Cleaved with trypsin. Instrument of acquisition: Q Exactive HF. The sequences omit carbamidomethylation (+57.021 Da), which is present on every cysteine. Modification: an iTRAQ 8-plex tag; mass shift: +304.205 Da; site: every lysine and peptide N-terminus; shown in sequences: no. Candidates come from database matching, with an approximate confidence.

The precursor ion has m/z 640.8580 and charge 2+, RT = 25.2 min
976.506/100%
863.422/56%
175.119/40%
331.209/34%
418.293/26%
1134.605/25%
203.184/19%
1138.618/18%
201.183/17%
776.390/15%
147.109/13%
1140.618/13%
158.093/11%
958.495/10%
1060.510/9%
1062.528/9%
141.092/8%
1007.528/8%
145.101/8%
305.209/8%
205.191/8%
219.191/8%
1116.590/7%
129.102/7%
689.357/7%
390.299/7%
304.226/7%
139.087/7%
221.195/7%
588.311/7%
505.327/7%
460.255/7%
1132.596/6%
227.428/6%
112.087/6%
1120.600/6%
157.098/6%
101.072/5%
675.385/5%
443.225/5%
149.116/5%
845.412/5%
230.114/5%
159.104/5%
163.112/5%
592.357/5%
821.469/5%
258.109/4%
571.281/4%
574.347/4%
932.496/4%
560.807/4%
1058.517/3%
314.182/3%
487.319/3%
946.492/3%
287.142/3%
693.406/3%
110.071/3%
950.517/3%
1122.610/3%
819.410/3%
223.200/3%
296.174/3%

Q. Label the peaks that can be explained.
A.
m/z 175.119: y1
m/z 331.209: y3
m/z 460.255: y4
m/z 588.311: y5
m/z 689.357: y6
m/z 776.390: y7
m/z 863.422: y8
m/z 418.293: b1
m/z 505.327: b2
m/z 592.357: b3
m/z 693.406: b4
m/z 821.469: b5
m/z 950.517: b6
m/z 1007.528: b7
m/z 158.093: y1-NH3
m/z 314.182: y3-NH3
m/z 443.225: y4-NH3
m/z 571.281: y5-NH3
m/z 845.412: y8-H2O
m/z 487.319: b2-H2O
m/z 574.347: b3-H2O
m/z 932.496: b6-H2O
m/z 390.299: a1
m/z 129.102: GV-CO internal
m/z 157.098: GV internal
m/z 230.114: TQ internal
m/z 258.109: QE internal
m/z 101.072: imm(Q)
m/z 112.087: imm(R-NH3)

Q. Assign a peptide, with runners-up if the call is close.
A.
  LSSTQEGVR (0.99)

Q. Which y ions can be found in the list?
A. y1, y3, y4, y5, y6, y7 and y8.

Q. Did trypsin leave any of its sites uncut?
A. Zero.

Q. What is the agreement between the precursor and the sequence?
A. The computed m/z is 640.8592; the error is therefore -1.9 ppm.

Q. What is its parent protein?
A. Proteasome adapter and scaffold protein ECM29 (A0A8C2PDP0), residues 41 to 49 (other genes whose proteins hold it: 1).